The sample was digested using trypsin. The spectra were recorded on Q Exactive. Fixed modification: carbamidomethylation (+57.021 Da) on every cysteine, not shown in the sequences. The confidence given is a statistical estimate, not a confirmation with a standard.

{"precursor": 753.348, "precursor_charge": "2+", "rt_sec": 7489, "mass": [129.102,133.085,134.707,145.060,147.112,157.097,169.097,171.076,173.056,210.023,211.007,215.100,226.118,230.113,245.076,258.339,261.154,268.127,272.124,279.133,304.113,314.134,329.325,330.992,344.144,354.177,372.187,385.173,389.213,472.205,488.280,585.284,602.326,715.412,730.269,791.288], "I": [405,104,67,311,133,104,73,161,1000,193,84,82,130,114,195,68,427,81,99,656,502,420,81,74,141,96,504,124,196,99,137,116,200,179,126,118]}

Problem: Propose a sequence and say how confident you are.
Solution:
1. [Carbamyl]-EVDEQM[Oxidation]LNVQNK (confidence 90%)

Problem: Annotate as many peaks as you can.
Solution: 147.112 = y1, 261.154 = y2, 389.213 = y3, 488.280 = y4, 602.326 = y5, 715.412 = y6, 173.056 = b1, 272.124 = b2, 791.288 = b6, 129.102 = y1-H2O, 372.187 = y3-NH3, 145.060 = a1, 245.076 = int(DE), 344.144 = int(VDE), 472.205 = int(VDEQ)

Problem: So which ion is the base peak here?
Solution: The peak at m/z 173.056 comes from b1, that is, the first residue (E), charge 1+.

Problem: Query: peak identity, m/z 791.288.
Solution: m/z 791.288 represents b6, namely the first 6 residues (EVDEQM), charge 1+.

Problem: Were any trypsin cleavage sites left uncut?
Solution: No missed cleavages.